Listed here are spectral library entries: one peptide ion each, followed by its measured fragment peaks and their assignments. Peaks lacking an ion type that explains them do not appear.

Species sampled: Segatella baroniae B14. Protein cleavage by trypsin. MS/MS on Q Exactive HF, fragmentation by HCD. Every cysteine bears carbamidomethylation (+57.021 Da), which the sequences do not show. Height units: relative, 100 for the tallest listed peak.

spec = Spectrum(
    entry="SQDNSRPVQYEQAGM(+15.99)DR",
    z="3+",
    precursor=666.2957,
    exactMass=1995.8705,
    mz_values=np.array([175.119, 202.082, 216.098, 430.204, 494.202, 501.242, 506.744, 565.240, 629.303, 676.274, 688.300, 693.299, 744.863, 758.341, 776.862, 801.885, 822.340, 833.884, 856.426, 859.398, 882.890, 884.421, 891.397, 921.407, 985.402, 995.454, 1012.481, 1304.580]),
    intensity_values=np.array([17, 17, 30, 19, 33, 26, 11, 41, 27, 11, 21, 43, 11, 23, 14, 29, 26, 28, 9, 100, 19, 21, 91, 26, 24, 11, 32, 11]),
    ann=["y1", "internal NS", "b2", "y4-CH4SO", "y4", "y5-CH4SO", "b9++", "y5", "y6-CH4SO", "y6-NH3", "b6", "y6", "y13-CH4SO++", "y7-CH4SO", "y13++", "y14-CH4SO++", "y7", "y14++", "a8", "y15-CH4SO++", "y15-NH3++", "b8", "y15++", "y8-CH4SO", "y8", "b9-NH3", "b9", "b11"]
)
Reliability: 99%

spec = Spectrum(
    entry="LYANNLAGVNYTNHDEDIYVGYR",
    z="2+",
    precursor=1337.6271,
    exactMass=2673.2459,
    mz_values=np.array([249.159, 395.203, 494.271, 559.249, 576.275, 657.335, 672.333, 689.358, 743.374, 770.419, 800.393, 885.446, 899.461, 957.935, 993.450, 1014.487, 1049.987, 1129.514, 1199.561, 1266.570, 1329.116, 1380.618, 1481.663, 1644.727, 1741.747, 1758.772, 1857.844, 1904.850, 1914.848, 1968.877, 1985.882, 2098.987]),
    intensity_values=np.array([11, 42, 25, 21, 18, 42, 17, 13, 13, 75, 10, 21, 11, 17, 15, 40, 11, 32, 18, 38, 53, 34, 49, 38, 20, 100, 20, 17, 86, 11, 74, 12]),
    ann=["a2", "y3", "y4", "b5-NH3", "b5", "y5", "b6-NH3", "b6", "b7-NH3", "y6", "b8-NH3", "y7", "b9-NH3", "y16++", "y17++", "y8", "y18++", "y9", "y21++", "y10", "precursor-NH3++", "y11", "y12", "y13", "y14-NH3", "y14", "y15", "b17", "y16", "y17-NH3", "y17", "y18"]
)
Reliability: 99%

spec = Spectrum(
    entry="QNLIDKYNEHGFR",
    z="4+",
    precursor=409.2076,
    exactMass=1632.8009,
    mz_values=np.array([136.076, 175.119, 225.098, 226.082, 244.130, 258.638, 338.183, 339.164, 379.209, 389.184, 461.713, 516.270, 525.760, 574.763, 583.273, 645.310, 759.354, 922.417]),
    intensity_values=np.array([45, 38, 31, 17, 16, 24, 31, 18, 100, 33, 62, 66, 35, 16, 53, 36, 67, 56]),
    ann=["Imm-Y", "y1", "b2-H2O", "b2-NH3", "internal DK", "y4++", "b3-H2O", "b3-NH3", "y3", "y9+++", "y7++", "y4", "y8++", "y9-NH3++", "y9++", "y5", "y6", "y7"]
)
Reliability: 99%